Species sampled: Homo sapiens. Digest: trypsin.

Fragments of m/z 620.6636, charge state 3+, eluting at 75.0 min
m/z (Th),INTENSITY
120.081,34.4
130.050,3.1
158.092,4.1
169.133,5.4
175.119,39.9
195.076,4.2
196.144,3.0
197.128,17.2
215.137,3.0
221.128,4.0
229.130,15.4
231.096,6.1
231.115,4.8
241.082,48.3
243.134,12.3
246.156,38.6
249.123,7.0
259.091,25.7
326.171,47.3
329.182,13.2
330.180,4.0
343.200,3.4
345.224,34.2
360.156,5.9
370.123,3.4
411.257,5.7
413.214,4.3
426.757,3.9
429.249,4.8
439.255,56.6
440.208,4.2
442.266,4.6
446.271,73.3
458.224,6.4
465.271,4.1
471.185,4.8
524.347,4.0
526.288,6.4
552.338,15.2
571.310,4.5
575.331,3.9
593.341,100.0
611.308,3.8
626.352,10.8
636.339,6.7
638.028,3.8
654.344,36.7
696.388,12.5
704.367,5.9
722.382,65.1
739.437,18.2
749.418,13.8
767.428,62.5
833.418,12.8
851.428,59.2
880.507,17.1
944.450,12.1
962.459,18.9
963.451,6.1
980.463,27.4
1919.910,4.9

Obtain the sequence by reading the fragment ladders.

At charge 3+, a precursor m/z of 620.6636 gives a neutral mass of 1858.969 Da.

The y ladder begins at 19.018 (water plus a proton) and is read from the C-terminus:
y1 175.119: +156.101 = R
y2 246.156: +71.037 = A
y3 345.224: +99.068 = V
y4 446.271: +101.047 = T
y5 593.341: +147.070 = F
y6 722.382: +129.041 = E
y7 851.428: +129.046 = E
y8 980.463: +129.035 = E
What is left from the last y ion to MH+: 879.51 = residues left unassigned

b ladder, read from the N-terminal end, beginning with a proton (1.007):
b? 439.255: +438.248 = residues left unassigned
b? 552.338: +113.083 = L/I
b? 696.388: +144.050 = a mass that would fit G + S
b? 767.428: +71.040 = A
b? 880.507: +113.079 = L/I

From these steps alone: {438.248}L{144.050}ALEEEFTVAR. Leu and Ile weigh the same, so both are written L.

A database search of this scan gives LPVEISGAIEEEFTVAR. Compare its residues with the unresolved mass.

LPVE weighs 438.248, for the gap of 438.248.
SG weighs 144.053, for the gap of 144.050.
Its calculated mass is 1858.968 Da, and the precursor gives 1858.969.

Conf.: secure, 99%
Peak labels: 593.341 is y5; 446.271 is y4; 722.382 is y6; 767.428 is b8; 851.428 is y7; 439.255 is b4; 241.082 is internal EE-H2O; 326.171 is internal PVE; 175.119 is y1; 246.156 is y2; 120.081 is immonium F; 345.224 is y3; 980.463 is y8; 259.091 is internal EE; 962.459 is y8-H2O; 739.437 is a8; 197.128 is internal PV; 880.507 is b9; 229.130 is y2-NH3; 552.338 is b5; 749.418 is b8-H2O; 329.182 is internal ISGA; 833.418 is y7-H2O; 696.388 is b7; 243.134 is internal EI; 249.123 is internal FT; 526.288 is internal PVEIS; 231.096 is internal EE-CO; 704.367 is y6-H2O; 411.257 is a4; 169.133 is internal PV-CO; 429.249 is y4-NH3; 158.092 is y1-NH3; 221.128 is internal FT-CO; 524.347 is a5; 575.331 is y5-H2O; 611.308 is y11++; 215.137 is internal EI-CO